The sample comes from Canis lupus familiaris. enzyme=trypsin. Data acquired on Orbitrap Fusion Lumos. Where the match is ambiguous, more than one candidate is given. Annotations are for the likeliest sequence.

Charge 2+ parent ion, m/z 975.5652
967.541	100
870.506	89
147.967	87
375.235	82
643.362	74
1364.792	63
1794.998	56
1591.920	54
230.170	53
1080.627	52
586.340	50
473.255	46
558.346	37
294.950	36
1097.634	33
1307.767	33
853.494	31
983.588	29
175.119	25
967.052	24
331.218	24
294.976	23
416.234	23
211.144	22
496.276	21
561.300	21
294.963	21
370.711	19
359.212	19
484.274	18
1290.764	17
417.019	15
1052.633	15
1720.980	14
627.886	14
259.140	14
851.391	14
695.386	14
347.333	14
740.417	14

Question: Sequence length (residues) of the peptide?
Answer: The peptide has 17 residues.

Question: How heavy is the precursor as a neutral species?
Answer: Neutral mass: 1949.116 Da; formula: (m/z − 1.00728) × 2.

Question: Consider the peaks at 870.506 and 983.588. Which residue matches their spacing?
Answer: The residue mass of leucine or isoleucine (L/I) is 113.084, which matches the gap of 113.082.

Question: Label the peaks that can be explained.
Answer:
m/z 175.12: y1
m/z 375.24: y3
m/z 561.30: y5
m/z 870.51: y8
m/z 983.59: y9
m/z 1097.63: y10
m/z 1307.77: y12
m/z 1364.79: y13
m/z 1591.92: y16
m/z 359.21: b1
m/z 416.23: b2
m/z 473.26: b3
m/z 586.34: b4
m/z 643.36: b5
m/z 740.42: b6
m/z 853.49: b7
m/z 967.54: b8
m/z 1080.63: b9
m/z 1290.76: b11
m/z 259.14: y2-NH3
m/z 331.22: a1
m/z 558.35: a4
m/z 1052.63: a9
m/z 967.05: precursor-NH3++
m/z 211.14: internal PL
m/z 496.28: internal PLVAD
m/z 230.17: whole tag

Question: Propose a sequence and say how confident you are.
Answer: [TMT6plex]-EGGLGPLNIPLVADVTR
Estimated probability: 0.99

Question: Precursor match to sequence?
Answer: The calculated m/z is 975.5647, so the error is +0.5 ppm.

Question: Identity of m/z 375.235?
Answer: You are looking at y3 at m/z 375.235, which corresponds to the last 3 residues (VTR), charge 1+.

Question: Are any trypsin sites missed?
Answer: No, none.

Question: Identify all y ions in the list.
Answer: y1, y3, y5, y8, y9, y10, y12, y13 and y16.